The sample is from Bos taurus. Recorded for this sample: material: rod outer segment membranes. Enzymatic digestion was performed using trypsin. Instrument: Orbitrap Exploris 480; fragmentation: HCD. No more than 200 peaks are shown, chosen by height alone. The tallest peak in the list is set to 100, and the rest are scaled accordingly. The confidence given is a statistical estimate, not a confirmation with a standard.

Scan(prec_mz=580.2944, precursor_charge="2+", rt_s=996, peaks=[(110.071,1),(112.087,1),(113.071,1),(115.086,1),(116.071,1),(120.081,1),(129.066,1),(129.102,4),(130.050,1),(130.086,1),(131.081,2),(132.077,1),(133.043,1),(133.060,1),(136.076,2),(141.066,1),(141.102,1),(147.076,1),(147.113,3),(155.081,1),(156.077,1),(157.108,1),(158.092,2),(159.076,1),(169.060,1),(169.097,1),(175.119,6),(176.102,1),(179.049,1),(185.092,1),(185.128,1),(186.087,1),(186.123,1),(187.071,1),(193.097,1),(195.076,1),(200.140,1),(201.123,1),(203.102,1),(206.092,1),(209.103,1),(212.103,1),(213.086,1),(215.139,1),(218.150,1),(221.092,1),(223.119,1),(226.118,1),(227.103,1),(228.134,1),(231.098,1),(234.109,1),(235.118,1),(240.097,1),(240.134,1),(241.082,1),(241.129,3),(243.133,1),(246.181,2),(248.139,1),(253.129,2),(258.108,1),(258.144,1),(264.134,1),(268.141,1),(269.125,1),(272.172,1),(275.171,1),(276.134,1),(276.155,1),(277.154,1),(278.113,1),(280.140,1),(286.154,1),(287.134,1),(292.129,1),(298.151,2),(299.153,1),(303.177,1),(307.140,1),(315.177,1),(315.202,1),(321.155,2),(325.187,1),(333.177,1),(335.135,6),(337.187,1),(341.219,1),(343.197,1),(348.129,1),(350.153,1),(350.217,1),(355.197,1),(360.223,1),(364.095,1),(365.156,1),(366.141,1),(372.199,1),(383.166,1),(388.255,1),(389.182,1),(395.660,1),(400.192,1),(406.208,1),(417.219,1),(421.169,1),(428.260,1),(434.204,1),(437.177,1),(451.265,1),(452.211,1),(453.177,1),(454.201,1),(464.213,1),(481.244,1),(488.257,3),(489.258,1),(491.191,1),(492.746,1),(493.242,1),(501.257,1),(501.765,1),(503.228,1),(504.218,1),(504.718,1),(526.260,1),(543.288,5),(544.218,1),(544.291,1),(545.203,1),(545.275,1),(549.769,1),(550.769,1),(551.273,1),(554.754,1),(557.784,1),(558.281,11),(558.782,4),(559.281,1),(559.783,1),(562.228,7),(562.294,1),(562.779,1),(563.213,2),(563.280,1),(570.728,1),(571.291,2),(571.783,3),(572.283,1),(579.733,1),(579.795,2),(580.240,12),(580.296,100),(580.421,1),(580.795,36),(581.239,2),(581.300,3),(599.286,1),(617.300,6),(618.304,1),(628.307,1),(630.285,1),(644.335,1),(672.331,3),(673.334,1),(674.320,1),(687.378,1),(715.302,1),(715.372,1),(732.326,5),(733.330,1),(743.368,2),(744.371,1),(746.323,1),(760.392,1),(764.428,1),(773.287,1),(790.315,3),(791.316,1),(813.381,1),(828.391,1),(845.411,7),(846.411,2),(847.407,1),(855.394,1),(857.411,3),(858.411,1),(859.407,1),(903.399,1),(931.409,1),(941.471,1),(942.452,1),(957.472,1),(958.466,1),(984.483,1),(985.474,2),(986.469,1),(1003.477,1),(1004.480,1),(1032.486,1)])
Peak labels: y1+ +R = 175.119; y2+ +Q = 303.177; y3+ +N = 417.219; y4+ +A = 488.257; y5+ +E = 617.300; y6+ +D = 732.326; y7+ +I = 845.411; y8++ +R = 501.257; b1+ +[+57.0215]-T = 159.076; b2+ +R = 315.177; b3+ +I = 428.260; b4+ +D = 543.288; b5+ +E = 672.331; b6+ +A = 743.368; b7+ +N = 857.411; b8+ +Q = 985.474; y1-H2O+ = 157.108; y1-NH3+ = 158.092; y2-NH3+ = 286.154; y3-NH3+ = 400.192; y5-H2O+ = 599.286; y6-NH3+ = 715.302; y7-NH3+ = 828.391; y8-NH3+ = 984.483; y8-NH3++ = 492.746; b2-NH3+ = 298.151; b4-NH3+ = 526.260; a1+ = 131.081; a5+ = 644.335; a6+ = 715.372; a8+ = 957.472; precursor-H2O++ = 571.291; precursor-NH3++ = 571.783; precursor++ = 580.296; imm R-NH3 = 112.087; b2-NH3+ M+1 = 299.153; y4+ M+1 = 489.258; b4+ M+1 = 544.291; precursor-NH3++ M+1 = 572.283; precursor++ M+1 = 580.795; precursor++ M+2 = 581.300; y5+ M+1 = 618.304; b5+ M+1 = 673.334; y6+ M+1 = 733.330; b6+ M+1 = 744.371; y7+ M+1 = 846.411; y7+ M+2 = 847.407; b7+ M+1 = 858.411; b7+ M+2 = 859.407; b8+ M+1 = 986.469
Best candidate: [+57.0215]-TRIDEANQR (90%)
Mods: carbamidomethylation on the N-terminus; Formula: C45H78N18O18; Error: +0.1 ppm; Bond coverage: 8 of 8; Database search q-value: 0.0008; From protein: Synaptosomal-associated protein 25 (SNAP25, Q17QQ3); Location: 190-198; Species: Bos taurus; Observed mass: 1158.574 Da; Stretches of unproven order: none